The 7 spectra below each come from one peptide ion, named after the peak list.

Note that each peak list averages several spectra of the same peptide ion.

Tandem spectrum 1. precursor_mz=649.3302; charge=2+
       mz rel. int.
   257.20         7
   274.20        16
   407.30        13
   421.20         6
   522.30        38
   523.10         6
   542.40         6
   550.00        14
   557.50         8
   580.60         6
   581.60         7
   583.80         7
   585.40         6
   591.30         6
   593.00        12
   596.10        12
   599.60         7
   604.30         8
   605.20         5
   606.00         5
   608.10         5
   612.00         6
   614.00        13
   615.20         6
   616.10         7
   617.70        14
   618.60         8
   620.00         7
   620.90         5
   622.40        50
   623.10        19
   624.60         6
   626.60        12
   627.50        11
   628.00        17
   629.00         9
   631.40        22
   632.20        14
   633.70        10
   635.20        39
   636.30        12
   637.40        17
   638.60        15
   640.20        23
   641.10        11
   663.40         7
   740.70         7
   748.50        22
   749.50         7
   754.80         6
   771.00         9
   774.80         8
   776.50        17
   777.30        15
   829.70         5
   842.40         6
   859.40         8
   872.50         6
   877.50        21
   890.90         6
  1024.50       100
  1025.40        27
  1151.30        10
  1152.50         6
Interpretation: IC[Carbamidomethyl]FELIDM[Oxidation]LK (almost certain)
Molecular formula: C58H96N12O17S2
Monoisotopic mass: 1296.6458 Da
Explained intensity: 43%
Annotated peaks: 407.30 = y3 | 522.30 = y4 | 635.20 = y5 | 748.50 = y6 | 877.50 = y7 | 1024.50 = y8 | 593.00 = y9++ | 274.20 = b2 | 421.20 = b3 | 663.40 = b5 | 776.50 = b6 | 859.40 = y7-H2O | 640.20 = precursor-H2O++ | 636.30 = y5 13C | 749.50 = y6 13C | 1025.40 = y8 13C

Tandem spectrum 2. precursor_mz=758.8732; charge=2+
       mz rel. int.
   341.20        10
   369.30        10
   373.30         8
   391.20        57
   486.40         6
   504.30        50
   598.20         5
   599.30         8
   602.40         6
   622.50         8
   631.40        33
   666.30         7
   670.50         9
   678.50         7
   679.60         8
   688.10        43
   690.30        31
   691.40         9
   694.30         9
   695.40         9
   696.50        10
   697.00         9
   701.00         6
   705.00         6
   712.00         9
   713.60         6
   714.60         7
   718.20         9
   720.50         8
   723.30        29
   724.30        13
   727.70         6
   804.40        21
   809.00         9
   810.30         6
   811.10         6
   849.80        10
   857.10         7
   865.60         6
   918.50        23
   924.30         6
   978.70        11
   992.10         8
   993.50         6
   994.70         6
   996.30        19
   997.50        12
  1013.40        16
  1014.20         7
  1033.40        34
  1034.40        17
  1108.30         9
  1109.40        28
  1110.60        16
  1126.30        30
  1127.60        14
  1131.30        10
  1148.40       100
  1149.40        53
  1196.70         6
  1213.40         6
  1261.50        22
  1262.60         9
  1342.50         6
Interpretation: AALLDDNNWLSER (almost certain)
Molecular formula: C65H101N19O23
Monoisotopic mass: 1515.7318 Da
Explained intensity: 66%
Annotated peaks: 391.20 = y3 | 504.30 = y4 | 690.30 = y5 | 804.40 = y6 | 918.50 = y7 | 1033.40 = y8 | 1148.40 = y9 | 1261.50 = y10 | 631.40 = y10++ | 688.10 = y11++ | 723.30 = y12++ | 369.30 = b4 | 599.30 = b6 | 1013.40 = b9 | 1213.40 = b11 | 1342.50 = b12 | 810.30 = b8-NH3 | 996.30 = b9-NH3 | 1109.40 = b10-NH3 | 341.20 = a4 | 691.40 = y5 13C | 1034.40 = y8 13C | 1110.60 = b10-NH3 13C | 1149.40 = y9 13C | 1262.60 = y10 13C

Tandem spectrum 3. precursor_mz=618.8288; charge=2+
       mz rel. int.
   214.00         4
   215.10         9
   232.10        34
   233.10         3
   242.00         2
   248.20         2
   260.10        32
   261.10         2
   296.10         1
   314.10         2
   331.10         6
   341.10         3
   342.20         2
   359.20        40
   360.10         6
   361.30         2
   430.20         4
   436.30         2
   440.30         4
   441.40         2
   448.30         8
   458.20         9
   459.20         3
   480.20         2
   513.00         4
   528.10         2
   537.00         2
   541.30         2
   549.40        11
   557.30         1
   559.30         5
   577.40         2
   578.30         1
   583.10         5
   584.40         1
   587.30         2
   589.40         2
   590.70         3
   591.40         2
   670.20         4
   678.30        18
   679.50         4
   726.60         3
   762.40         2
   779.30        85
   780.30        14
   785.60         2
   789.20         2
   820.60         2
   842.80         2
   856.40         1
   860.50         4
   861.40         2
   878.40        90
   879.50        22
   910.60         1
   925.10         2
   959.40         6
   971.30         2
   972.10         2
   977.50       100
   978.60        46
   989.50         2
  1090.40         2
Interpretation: C[Carbamidomethyl]VVVTETSLTK (almost certain)
Molecular formula: C52H93N13O19S
Monoisotopic mass: 1235.6431 Da
Explained intensity: 84%
Annotated peaks: 248.20 = y2 | 448.30 = y4 | 549.40 = y5 | 678.30 = y6 | 779.30 = y7 | 878.40 = y8 | 977.50 = y9 | 260.10 = b2 | 359.20 = b3 | 458.20 = b4 | 559.30 = b5 | 989.50 = b9 | 1090.40 = b10 | 860.50 = y8-H2O | 341.10 = b3-H2O | 440.30 = b4-H2O | 541.30 = b5-H2O | 232.10 = a2 | 331.10 = a3 | 360.10 = b3 13C | 459.20 = b4 13C | 780.30 = y7 13C | 879.50 = y8 13C | 978.60 = y9 13C

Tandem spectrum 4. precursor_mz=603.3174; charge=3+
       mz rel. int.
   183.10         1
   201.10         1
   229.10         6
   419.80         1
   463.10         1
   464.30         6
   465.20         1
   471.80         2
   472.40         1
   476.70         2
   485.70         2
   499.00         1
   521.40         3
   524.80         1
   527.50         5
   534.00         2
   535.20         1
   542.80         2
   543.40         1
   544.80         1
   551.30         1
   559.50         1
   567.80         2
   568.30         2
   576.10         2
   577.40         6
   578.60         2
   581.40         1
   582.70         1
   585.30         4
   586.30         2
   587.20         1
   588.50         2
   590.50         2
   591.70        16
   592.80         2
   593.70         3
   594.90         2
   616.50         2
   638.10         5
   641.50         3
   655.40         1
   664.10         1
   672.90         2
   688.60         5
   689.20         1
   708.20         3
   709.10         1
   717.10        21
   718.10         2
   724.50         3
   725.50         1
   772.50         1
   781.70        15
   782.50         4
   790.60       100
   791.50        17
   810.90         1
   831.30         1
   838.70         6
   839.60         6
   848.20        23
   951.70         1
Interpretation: IDFGTGHELNFLGFIK (almost certain)
Molecular formula: C86H126N20O23
Monoisotopic mass: 1806.9305 Da
Explained intensity: 61%
Annotated peaks: 464.30 = y4 | 577.40 = y5 | 724.50 = y6 | 638.10 = y11++ | 688.60 = y12++ | 717.10 = y13++ | 790.60 = y14++ | 848.20 = y15++ | 229.10 = b2 | 672.90 = b12++ | 781.70 = y14-H2O++ | 465.20 = y4 13C | 578.60 = y5 13C | 725.50 = y6 13C

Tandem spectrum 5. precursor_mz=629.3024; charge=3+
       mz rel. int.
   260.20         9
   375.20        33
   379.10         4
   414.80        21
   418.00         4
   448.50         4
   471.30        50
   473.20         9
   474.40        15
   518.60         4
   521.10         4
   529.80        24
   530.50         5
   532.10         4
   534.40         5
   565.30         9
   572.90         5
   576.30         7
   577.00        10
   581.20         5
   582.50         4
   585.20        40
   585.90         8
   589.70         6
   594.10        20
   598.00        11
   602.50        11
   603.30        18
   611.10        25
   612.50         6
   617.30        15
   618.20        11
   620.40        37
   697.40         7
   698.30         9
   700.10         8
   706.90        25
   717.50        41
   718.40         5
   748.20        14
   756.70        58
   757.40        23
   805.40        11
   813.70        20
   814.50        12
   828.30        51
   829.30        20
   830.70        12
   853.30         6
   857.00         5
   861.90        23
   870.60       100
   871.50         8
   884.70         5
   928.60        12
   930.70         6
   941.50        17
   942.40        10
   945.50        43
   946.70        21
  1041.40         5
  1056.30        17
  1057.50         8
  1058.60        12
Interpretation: HNEFNDAIDLNEVDIK (almost certain)
Molecular formula: C81H124N22O30
Monoisotopic mass: 1884.8854 Da
Explained intensity: 65%
Annotated peaks: 260.20 = y2 | 375.20 = y3 | 474.40 = y4 | 603.30 = y5 | 717.50 = y6 | 830.70 = y7 | 945.50 = y8 | 473.20 = y8++ | 1058.60 = y9 | 529.80 = y9++ | 565.30 = y10++ | 757.40 = b6 | 379.10 = b6++ | 828.30 = b7 | 414.80 = b7++ | 941.50 = b8 | 471.30 = b8++ | 1056.30 = b9 | 585.20 = b10++ | 706.90 = b12++ | 756.70 = b13++ | 870.60 = b15++ | 576.30 = b10-H2O++ | 718.40 = y6 13C | 829.30 = b7 13C | 942.40 = b8 13C | 1057.50 = b9 13C

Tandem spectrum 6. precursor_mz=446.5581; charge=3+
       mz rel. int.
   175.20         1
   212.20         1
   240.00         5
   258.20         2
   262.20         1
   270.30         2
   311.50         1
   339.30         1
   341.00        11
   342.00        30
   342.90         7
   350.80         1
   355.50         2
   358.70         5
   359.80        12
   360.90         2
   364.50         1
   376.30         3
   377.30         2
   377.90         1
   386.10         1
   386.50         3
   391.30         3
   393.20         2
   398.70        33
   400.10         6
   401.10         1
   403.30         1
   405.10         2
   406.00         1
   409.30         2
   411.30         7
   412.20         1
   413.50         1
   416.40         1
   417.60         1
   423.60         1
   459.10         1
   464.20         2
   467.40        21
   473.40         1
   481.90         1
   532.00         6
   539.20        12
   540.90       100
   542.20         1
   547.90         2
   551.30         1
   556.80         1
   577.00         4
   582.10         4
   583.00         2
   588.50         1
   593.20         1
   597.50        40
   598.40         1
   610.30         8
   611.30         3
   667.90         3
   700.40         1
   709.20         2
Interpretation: GSIFSHVAYNSR (almost certain)
Molecular formula: C59H88N18O18
Monoisotopic mass: 1336.6524 Da
Explained intensity: 58%
Annotated peaks: 376.30 = y3 | 539.20 = y4 | 610.30 = y5 | 467.40 = y8++ | 540.90 = y9++ | 597.50 = y10++ | 398.70 = y10+++ | 391.30 = b8-H2O++

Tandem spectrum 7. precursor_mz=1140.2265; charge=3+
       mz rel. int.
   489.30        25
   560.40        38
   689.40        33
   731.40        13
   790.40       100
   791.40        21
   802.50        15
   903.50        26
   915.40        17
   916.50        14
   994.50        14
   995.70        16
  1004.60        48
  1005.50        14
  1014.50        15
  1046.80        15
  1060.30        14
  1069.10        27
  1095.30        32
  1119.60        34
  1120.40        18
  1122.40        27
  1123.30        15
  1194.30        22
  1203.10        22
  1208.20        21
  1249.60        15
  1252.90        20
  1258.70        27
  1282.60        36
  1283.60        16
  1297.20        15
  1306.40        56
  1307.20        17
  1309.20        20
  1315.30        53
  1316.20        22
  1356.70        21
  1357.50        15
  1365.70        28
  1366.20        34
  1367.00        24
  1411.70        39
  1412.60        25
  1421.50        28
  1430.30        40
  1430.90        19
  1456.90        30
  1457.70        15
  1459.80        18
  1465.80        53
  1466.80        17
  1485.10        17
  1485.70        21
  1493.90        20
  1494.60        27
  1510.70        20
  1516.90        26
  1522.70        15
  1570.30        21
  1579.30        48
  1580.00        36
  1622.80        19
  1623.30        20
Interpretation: GSEINWDLVESPKPEQVVEYDTITEAGGLSR (almost certain)
Molecular formula: C149H232N38O54
Monoisotopic mass: 3417.6576 Da
Explained intensity: 73%
Annotated peaks: 489.30 = y5 | 560.40 = y6 | 689.40 = y7 | 790.40 = y8 | 903.50 = y9 | 1004.60 = y10 | 1119.60 = y11 | 1282.60 = y12 | 1411.70 = y13 | 1510.70 = y14 | 1046.80 = y19++ | 1095.30 = y20++ | 1203.10 = y22++ | 1252.90 = y23++ | 1309.20 = y24++ | 1459.80 = y26++ | 1516.90 = y27++ | 915.40 = b8 | 1014.50 = b9 | 1069.10 = b19++ | 1208.20 = b21++ | 1258.70 = b22++ | 1315.30 = b23++ | 1365.70 = b24++ | 1430.30 = b25++ | 1465.80 = b26++ | 1522.70 = b28++ | 1579.30 = b29++ | 1622.80 = b30++ | 1194.30 = y22-H2O++ | 995.70 = b18-H2O++ | 1249.60 = b22-H2O++ | 1306.40 = b23-H2O++ | 1356.70 = b24-H2O++ | 1456.90 = b26-H2O++ | 1570.30 = b29-H2O++ | 802.50 = b7 or y22+++ | 791.40 = y8 13C | 1005.50 = y10 13C | 1120.40 = y11 13C | 1283.60 = y12 13C | 1412.60 = y13 13C

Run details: Taxon: Schizosaccharomyces pombe. Dissociation method: CID. Fragments were measured at unit resolution, so match them within 0.5 m/z.